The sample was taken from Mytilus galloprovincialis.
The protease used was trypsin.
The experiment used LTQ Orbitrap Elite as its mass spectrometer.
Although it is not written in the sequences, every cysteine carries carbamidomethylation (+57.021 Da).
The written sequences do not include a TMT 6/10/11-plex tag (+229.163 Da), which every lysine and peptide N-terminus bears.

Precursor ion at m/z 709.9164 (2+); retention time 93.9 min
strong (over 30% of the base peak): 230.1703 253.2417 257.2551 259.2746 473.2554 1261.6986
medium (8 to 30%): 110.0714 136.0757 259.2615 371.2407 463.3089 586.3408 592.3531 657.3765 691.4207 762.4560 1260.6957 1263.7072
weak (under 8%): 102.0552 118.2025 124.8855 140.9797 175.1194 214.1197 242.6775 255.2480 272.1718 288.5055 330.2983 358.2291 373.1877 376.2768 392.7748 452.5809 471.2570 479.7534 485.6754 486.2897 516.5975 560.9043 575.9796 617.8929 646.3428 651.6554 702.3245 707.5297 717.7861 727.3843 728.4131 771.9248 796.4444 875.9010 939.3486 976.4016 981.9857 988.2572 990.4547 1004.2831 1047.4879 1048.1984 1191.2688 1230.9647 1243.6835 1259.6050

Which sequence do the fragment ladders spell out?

For precursor m/z 709.9164 and charge 2+: neutral mass 1417.818 Da.

Here is the y series, read from the C-terminus and starting from water plus a proton (19.018):
y1 376.2768: +357.2590 = K(+229.16)
y2 463.3089: +87.0321 = S
y3 592.3531: +129.0442 = E
y4 691.4207: +99.0676 = V
y5 762.4560: +71.0353 = A
From the final y ion to the full peptide (MH+): 656.37 = a gap, left open

Reading from the N-terminal end, the b series starts at a proton (1.007):
b1 358.2291: +357.2218 = Q with the terminal +229.16
b2 473.2554: +115.0263 = D
b3 586.3408: +113.0854 = L/I
b4 657.3765: +71.0357 = A
b5 728.4131: +71.0366 = A

The matched peptide is QDLAAVESK, calculated mass 1417.818 Da. The ladders do not distinguish L from I.

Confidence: near certain
Assignments:
376.2768 → y1
463.3089 → y2
592.3531 → y3
691.4207 → y4
762.4560 → y5
358.2291 → b1
473.2554 → b2
586.3408 → b3
657.3765 → b4
728.4131 → b5
102.0552 → imm. E
230.1703 → tag ion